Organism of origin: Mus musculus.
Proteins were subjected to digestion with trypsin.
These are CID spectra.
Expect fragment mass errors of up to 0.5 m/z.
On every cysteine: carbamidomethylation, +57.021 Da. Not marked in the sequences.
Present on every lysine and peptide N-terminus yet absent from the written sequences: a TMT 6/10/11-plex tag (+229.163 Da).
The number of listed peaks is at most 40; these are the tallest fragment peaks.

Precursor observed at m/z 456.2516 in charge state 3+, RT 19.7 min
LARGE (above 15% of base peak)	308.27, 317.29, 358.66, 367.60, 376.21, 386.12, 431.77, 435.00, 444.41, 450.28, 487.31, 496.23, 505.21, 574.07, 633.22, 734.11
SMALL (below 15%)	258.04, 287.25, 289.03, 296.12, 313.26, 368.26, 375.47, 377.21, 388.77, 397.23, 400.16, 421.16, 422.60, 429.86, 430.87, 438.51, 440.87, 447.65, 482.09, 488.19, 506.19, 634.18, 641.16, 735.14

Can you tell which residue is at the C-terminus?
Lysine [K].

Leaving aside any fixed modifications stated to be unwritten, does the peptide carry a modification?
The answer is no.

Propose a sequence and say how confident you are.
AVSSCQEK (prob. 99%)

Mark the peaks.
376.21 y1 | 505.21 y2 | 633.22 y3 | 317.29 y3^2 | 397.23 y4^2 | 440.87 y5^2 | 400.16 b2 | 574.07 b4 | 734.11 b5 | 367.60 b5^2 | 431.77 b6^2 | 496.23 b7^2 | 358.66 b5-18^2 | 422.60 b6-18^2 | 487.31 b3 or b7-18^2 | 450.28 prec-18^3 | 377.21 y1 iso1 | 506.19 y2 iso1 | 634.18 y3 iso1 | 735.14 b5 iso1

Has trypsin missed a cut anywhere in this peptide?
None were missed.

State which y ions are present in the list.
y1, y2, y3, y4 and y5.

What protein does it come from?
Cation-independent mannose-6-phosphate receptor (Igf2r, Q07113), residues 1271 to 1278.